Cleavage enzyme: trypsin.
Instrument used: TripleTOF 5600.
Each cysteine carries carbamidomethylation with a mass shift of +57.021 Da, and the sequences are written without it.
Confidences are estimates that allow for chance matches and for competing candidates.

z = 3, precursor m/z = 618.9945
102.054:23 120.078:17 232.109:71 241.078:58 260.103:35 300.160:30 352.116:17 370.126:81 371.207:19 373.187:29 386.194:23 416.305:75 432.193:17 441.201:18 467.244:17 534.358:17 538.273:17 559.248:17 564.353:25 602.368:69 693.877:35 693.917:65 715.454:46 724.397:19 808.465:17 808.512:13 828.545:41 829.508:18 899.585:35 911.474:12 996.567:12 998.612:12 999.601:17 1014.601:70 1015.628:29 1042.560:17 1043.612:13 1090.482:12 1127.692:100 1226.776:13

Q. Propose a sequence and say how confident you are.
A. [-17.0265]-QEEVCVIDALLADIRK
Confidence: firm, 99%
Close rivals: n/a

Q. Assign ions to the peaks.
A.
241.08: b2
300.16: int(IDA)
352.12: b3-H2O
370.13: b3
416.31: y3
564.35: y10 2+
602.37: y5
715.45: y6
828.55: y7
899.59: y8
996.57: y9-H2O
1014.60: y9
1127.69: y10
1226.78: y11

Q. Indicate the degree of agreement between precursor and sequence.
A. Error in ppm: +3.2 (calculated m/z 618.9925).